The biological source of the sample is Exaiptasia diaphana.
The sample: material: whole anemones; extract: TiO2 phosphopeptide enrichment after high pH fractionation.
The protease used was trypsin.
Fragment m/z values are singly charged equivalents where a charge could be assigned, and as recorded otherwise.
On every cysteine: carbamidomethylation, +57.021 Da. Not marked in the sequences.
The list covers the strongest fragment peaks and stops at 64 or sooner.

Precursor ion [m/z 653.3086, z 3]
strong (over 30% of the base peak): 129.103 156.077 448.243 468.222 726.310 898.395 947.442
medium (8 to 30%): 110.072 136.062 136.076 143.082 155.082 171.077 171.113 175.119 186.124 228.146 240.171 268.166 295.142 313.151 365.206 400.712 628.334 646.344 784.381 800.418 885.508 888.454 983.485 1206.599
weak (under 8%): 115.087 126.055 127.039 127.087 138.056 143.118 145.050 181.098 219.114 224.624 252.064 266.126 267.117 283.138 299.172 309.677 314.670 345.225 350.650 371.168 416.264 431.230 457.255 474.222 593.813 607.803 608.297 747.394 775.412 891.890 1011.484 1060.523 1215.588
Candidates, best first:
* RAHT(ph)PTPGIYMGKPSQH - 0.98
PTMs: phosphorylation on T4
Calculated mass: 1956.9030 Da
Precursor error: +0.5 ppm
Share of listed intensity explained: 70%
Precursor neutral mass: 1956.904 Da
Termini: one end was not made by the enzyme
Order taken from the database: R1-A2, T4-T6, P7-G8, M11-K13, S15-Q16
Annotation: 156.077 y1 | 371.168 y3 | 468.222 y4 | 784.381 y7 | 947.442 y8 | 474.222 y8^2+ | 1060.523 y9 | 607.803 y11^2+ | 228.146 b2 | 365.206 b3 | 898.395 b8 | 1011.484 b9 | 266.126 y2-18 | 448.243 b4-98 | 224.624 b4-98^2+ | 646.344 b6-98 | 726.310 b6-18 | 800.418 b8-98 | 400.712 b8-98^2+ | 457.255 b9-98^2+ | 983.485 a9 | 127.087 int(PG-28) | 143.118 int(GI-28) | 155.082 int(PG) | 171.113 int(GI) | 186.124 int(GK) | 268.166 int(PGI) | 295.142 int(PSQ-18) | 313.151 int(PSQ) | 431.230 int(PGIY) | 110.072 immonium H | 136.076 immonium Y | 608.297 y11^2+ 13C